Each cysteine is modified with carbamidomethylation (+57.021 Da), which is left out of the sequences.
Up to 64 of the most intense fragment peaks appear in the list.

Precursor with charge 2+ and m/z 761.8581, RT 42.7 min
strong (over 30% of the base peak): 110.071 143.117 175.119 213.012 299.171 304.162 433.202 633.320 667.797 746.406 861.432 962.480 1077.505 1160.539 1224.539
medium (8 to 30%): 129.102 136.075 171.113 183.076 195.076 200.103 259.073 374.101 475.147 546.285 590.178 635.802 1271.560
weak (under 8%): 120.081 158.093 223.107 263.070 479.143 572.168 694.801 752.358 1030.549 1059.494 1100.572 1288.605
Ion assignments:
633.320,y5
1077.505,y9
962.480,y8
746.406,y6
1160.539,y10-CH4SO
304.162,y2
667.797,y11-H2O++
861.432,y7
175.119,y1
1224.539,y10
299.171,b3
143.117,a2
433.202,y3
171.113,b2
546.285,y4
200.103,internal-AQ
1288.605,y11-CH4SO
158.093,y1-NH3
479.143,internal-M[+15.9949]DTD
1059.494,y9-H2O
263.070,internal-M[+15.9949]D
Suggested sequence: VAQM[+15.9949]DTDLSIEER
Probability: 0.99
Modifications: oxidation on M4
Theoretical neutral mass: 1521.6981 Da
Taxon: Dreissena polymorpha
Stretches of unproven order: V1-A2

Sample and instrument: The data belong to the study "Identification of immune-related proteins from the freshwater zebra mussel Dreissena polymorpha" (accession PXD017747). Taxon: Dreissena polymorpha. Protease: trypsin. Mass spectrometer used: Q Exactive HF.